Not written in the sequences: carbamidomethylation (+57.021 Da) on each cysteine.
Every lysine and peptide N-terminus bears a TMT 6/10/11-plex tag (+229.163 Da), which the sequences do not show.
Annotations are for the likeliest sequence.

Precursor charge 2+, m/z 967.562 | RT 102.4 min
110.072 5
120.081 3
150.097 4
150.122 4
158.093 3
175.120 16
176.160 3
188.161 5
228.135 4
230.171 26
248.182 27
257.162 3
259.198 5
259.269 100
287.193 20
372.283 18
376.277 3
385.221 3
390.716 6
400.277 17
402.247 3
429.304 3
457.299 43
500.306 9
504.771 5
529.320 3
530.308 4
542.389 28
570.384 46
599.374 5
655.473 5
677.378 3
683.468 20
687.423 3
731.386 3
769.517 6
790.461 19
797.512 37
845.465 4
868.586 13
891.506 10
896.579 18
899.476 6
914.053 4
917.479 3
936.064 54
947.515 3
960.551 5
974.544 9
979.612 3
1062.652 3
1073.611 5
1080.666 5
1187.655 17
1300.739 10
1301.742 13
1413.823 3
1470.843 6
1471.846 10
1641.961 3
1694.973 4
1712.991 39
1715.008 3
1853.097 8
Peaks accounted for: y1 175.120 | y4 402.247 | y6 530.308 | y7 677.378 | y8 790.461 | y9 891.506 | b1 287.193 | b2 400.277 | b3 457.299 | b4 570.384 | b5 683.468 | b6 797.512 | b7 896.579 | y1-NH3 158.093 | y2-NH3 257.162 | y4-NH3 385.221 | y10-CH4SO 974.544 | y11-CH4SO 1073.611 | y12-CH4SO 1187.655 | y13-CH4SO 1300.739 | y14-CH4SO 1413.823 | y15-CH4SO 1470.843 | b8-CH4SO 979.612 | b9-CH4SO 1080.666 | a1 259.198 | a2 372.283 | a3 429.304 | a4 542.389 | a5 655.473 | a6 769.517 | a7 868.586 | GAV internal 228.135 | imm F 120.081 | intact tag 230.171 | y13-CH4SO M+1 1301.742 | y15-CH4SO M+1 1471.846
Peptide matches:
* GLGIINVM[Oxidation]TLFGAGAVR, firm
Share of listed intensity explained: 59%
Backbone bonds with an ion: 13 of 16
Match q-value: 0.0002
Species: Bacillus subtilis
Precursor neutral mass: 1933.109 Da
Residues whose order the peaks leave open: G12-A13, G14-V16

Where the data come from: The sample derives from Bacillus subtilis PY79. Conditions of this sample: strain: PY79; material: mature spores; extract: high pH reversed-phase peptide fraction; fraction: 8. The peptides come from proteins digested with trypsin. Measured on Orbitrap Fusion.